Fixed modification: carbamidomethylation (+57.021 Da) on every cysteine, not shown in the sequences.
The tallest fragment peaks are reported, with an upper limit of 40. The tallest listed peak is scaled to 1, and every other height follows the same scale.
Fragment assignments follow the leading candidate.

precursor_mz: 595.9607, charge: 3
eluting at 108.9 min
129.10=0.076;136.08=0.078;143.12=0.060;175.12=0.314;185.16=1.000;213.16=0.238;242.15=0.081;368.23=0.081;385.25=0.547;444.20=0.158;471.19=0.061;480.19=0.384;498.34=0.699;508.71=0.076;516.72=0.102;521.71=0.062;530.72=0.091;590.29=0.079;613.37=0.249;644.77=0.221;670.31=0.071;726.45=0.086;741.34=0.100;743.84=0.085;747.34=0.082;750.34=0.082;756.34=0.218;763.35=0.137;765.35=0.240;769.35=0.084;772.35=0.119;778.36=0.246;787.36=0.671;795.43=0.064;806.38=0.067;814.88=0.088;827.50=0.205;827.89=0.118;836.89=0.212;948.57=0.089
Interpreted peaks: y1 = 175.12; y3 = 385.25; y4 = 498.34; y5 = 613.37; y6 = 726.45; y7 = 827.50; y13^2 = 670.31; y14^2 = 743.84; y15^2 = 787.36; y16^2 = 836.89; b2 = 213.16; y3-NH3 = 368.23; y15-H2O^2 = 778.36; y16-H2O^2 = 827.89; a2 = 185.16; precursor-NH3^3 = 590.29
Proposed sequence: IVSFGASSGDTIDIPLR + a calcium ion in place of two protons (+37.947 Da) (site open) (prob. 90%)
Species: Bacillus atrophaeus

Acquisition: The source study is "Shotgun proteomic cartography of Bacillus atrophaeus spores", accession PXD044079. Sample source (organism): Bacillus atrophaeus ATCC 9372. Sample conditions: strain: ATCC 9372; material: spores; extract: SDS-PAGE single band, trypsin digest. Enzymatic digestion was performed using trypsin. Data were collected on Q Exactive HF.